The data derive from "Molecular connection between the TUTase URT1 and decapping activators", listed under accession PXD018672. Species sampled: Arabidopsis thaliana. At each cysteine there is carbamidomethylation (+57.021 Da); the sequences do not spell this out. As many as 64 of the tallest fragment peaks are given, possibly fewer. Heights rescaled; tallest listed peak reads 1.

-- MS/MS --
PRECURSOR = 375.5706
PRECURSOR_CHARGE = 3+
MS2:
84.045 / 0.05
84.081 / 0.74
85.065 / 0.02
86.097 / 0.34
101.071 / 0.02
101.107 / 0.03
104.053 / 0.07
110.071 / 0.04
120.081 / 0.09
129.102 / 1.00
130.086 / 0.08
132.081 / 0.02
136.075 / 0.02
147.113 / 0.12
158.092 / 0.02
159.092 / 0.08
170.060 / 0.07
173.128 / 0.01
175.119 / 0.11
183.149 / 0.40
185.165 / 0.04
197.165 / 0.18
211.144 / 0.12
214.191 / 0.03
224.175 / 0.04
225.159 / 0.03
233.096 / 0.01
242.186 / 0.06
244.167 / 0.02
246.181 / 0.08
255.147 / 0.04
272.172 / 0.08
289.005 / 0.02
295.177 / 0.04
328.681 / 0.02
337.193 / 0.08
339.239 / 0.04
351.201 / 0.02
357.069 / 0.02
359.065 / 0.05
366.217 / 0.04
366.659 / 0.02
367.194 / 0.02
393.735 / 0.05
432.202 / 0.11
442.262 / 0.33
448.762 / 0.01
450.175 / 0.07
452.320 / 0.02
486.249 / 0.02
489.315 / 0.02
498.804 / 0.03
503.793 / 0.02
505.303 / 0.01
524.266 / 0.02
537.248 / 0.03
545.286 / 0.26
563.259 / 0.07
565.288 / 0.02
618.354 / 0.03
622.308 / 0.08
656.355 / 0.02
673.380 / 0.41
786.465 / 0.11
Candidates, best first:
  KIPIKLCPR 0.99
Modifications: only the fixed ones; Elemental formula: C51H93N15O11S; Monoisotopic mass: 1123.6900 Da; Mass error: +0.0 ppm; Measured neutral mass: 1123.690 Da; Order not shown by the fragments: none
Fragment annotation: 84.081 is imm. K-NH3, 86.097 is imm. L/I, 101.107 is a1+, 158.092 is y1-NH3+, 175.119 is y1+, 214.191 is a2+, 224.175 is b2-H2O+, 225.159 is b2-NH3+, 242.186 is b2+, 255.147 is y2-NH3+, 272.172 is y2+, 295.177 is y7+++, 328.681 is y5-NH3++, 337.193 is y5++, 339.239 is b3+, 393.735 is y6++, 432.202 is y3+, 442.262 is y7++, 452.320 is b4+, 498.804 is y8++, 545.286 is y4+, 656.355 is y5-NH3+, 673.380 is y5+, 786.465 is y6+